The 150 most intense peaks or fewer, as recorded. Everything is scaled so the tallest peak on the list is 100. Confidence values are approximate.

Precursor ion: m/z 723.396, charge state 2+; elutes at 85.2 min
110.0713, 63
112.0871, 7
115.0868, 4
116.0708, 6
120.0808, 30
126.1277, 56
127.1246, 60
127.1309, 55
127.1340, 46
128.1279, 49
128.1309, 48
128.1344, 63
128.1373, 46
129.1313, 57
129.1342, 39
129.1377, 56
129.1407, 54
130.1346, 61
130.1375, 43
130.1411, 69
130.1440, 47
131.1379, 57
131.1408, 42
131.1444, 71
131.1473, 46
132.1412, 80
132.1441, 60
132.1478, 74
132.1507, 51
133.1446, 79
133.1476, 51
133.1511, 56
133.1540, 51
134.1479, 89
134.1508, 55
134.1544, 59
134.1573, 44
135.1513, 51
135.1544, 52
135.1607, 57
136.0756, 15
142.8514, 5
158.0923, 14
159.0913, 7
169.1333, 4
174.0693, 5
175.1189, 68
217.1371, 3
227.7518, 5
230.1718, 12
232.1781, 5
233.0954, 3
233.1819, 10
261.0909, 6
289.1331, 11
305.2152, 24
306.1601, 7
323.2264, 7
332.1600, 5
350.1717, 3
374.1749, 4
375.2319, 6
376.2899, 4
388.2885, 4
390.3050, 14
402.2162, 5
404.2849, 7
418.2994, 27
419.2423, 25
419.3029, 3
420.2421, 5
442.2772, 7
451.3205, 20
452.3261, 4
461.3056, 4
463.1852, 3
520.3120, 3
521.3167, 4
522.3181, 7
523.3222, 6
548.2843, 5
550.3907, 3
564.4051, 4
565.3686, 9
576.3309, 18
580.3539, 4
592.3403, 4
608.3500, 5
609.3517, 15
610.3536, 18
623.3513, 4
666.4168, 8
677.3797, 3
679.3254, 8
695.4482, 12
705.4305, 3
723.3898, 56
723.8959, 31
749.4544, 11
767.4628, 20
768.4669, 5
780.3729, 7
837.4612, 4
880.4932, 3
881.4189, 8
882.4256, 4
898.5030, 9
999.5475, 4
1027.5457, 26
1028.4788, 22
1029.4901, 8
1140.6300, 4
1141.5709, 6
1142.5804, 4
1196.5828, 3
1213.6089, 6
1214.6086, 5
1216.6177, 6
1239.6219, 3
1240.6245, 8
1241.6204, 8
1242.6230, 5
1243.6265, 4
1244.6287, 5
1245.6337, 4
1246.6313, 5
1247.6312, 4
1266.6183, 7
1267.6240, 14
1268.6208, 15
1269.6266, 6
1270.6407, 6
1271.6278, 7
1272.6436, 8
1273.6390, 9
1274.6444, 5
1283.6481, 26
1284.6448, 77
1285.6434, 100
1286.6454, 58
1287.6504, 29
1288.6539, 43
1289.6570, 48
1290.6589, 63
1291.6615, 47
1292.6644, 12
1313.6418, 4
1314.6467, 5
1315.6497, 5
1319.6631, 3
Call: [TMTpro]-LFTTMELMR
Match confidence: near certain, 99%
PTMs: a TMTpro tag on the N-terminus; Elemental formula: C58[13C]7H109N13[15N]2O17S2; Calculated monoisotopic mass: 1444.7743 Da; Explained intensity: 71%; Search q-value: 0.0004; Protein: 26S proteasome non-ATPase regulatory subunit 12 (PSMD12, O00232); Species: Homo sapiens; Measured neutral mass: 1444.777 Da; Residues the ladder does not order: none
Marked peaks:
134.1479,tag reporter
132.1412,tag reporter
133.1446,tag reporter
132.1478,tag reporter
131.1444,tag reporter
130.1411,tag reporter
175.1189,y1
128.1344,tag reporter
130.1346,tag reporter
127.1246,tag reporter
132.1441,tag reporter
134.1544,tag reporter
135.1607,tag reporter
129.1313,tag reporter
131.1379,tag reporter
126.1277,tag reporter
133.1511,tag reporter
129.1377,tag reporter
723.3898,parent 2+
134.1508,tag reporter
127.1309,tag reporter
129.1407,tag reporter
135.1544,tag reporter
132.1507,tag reporter
133.1476,tag reporter
133.1540,tag reporter
135.1513,tag reporter
128.1279,tag reporter
128.1309,tag reporter
130.1440,tag reporter
131.1473,tag reporter
128.1373,tag reporter
127.1340,tag reporter
134.1573,tag reporter
130.1375,tag reporter
131.1408,tag reporter
129.1342,tag reporter
723.8959,parent 2+ iso1
120.0808,imm F
418.2994,b1
1027.5457,b6
419.2423,y3
305.2152,cleaved tag
1028.4788,y8
767.4628,b4
158.0923,y1-NH3
390.3050,a1
749.4544,b4-H2O
289.1331,y2-NH3
898.5030,b5
565.3686,b2
1029.4901,y8 iso1
666.4168,b3
881.4189,y7
679.3254,y5
780.3729,y6
112.0871,imm R-NH3
306.1601,y2
420.2421,y3 iso1
402.2162,y3-NH3
548.2843,y4
768.4669,b4 iso1
332.1600,int FTT-H2O
882.4256,y7 iso1
374.1749,int MEL
1140.6300,b7
999.5475,a6
419.3029,b1 iso1
463.1852,int TTME
880.4932,b5-H2O
350.1717,int FTT

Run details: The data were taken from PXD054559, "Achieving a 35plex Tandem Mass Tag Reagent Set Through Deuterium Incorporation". The analysed material came from Homo sapiens. The sample: material: cells. The proteins had been digested by trypsin. Fragmentation | HCD.